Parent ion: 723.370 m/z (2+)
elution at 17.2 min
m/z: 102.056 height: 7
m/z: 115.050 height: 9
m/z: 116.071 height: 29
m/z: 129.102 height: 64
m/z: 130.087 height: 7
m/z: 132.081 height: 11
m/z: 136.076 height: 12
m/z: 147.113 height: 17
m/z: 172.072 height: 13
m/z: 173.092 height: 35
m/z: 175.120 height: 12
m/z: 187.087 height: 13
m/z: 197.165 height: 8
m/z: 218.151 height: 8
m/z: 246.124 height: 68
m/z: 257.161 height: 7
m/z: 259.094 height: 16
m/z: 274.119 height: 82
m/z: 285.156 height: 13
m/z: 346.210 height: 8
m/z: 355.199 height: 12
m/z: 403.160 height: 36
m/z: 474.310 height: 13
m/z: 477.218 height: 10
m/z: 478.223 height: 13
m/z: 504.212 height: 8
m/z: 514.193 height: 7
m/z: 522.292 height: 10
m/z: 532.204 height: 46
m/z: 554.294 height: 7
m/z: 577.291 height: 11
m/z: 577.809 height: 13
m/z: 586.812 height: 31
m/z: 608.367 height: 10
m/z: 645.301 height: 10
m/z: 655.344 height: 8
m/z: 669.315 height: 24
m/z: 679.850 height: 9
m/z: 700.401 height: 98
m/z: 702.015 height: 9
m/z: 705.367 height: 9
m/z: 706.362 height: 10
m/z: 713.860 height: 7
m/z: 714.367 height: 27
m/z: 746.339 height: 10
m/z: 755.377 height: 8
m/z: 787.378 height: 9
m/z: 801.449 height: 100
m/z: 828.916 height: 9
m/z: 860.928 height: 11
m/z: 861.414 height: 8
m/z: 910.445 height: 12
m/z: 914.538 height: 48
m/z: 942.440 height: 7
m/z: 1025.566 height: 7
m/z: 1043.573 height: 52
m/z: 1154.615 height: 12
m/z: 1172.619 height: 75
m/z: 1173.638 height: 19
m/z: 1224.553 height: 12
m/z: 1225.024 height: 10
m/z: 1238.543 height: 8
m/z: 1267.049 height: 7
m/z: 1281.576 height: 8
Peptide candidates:
- SWEEITPEKQAK	0.99
Formula: C64H100N16O22 | Calculated mass: 1444.7198 Da | Intensity explained: 70% | Species: Methanococcus maripaludis | Measured neutral mass: 1444.725 Da | Residues whose order the peaks leave open: P7-E8
Explained peaks:
imm(E): 102.06
y1-H2O: 129.10
y1-NH3: 130.09
y1: 147.11
y2: 218.15
a2: 246.12
internal KQ: 257.16
internal EE: 259.09
b2: 274.12
y3: 346.21
internal PEK: 355.20
b3: 403.16
y4: 474.31
a4: 504.21
b4-H2O: 514.19
y9++: 522.29
b4: 532.20
internal PEKQA: 554.29
y10-H2O++: 577.81
y10++: 586.81
b5: 645.30
y11++: 679.85
y6: 700.40
prec-H2O++: 714.37
b6: 746.34
y7: 801.45
y8: 914.54
y9-H2O: 1025.57
y9: 1043.57
y10-H2O: 1154.62
y10: 1172.62

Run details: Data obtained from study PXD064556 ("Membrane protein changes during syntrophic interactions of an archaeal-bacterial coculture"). Organisms in this study: Nitratidesulfovibrio vulgaris str. Hildenborough and Methanococcus maripaludis S2. Conditions of this sample: treatment: monoculture; material: whole cells; medium: CCMA medium, anaerobic, 37 °C; time: stationary phase. Cleavage enzyme: trypsin. Spectra from Orbitrap Exploris 480, fragmentation method HCD.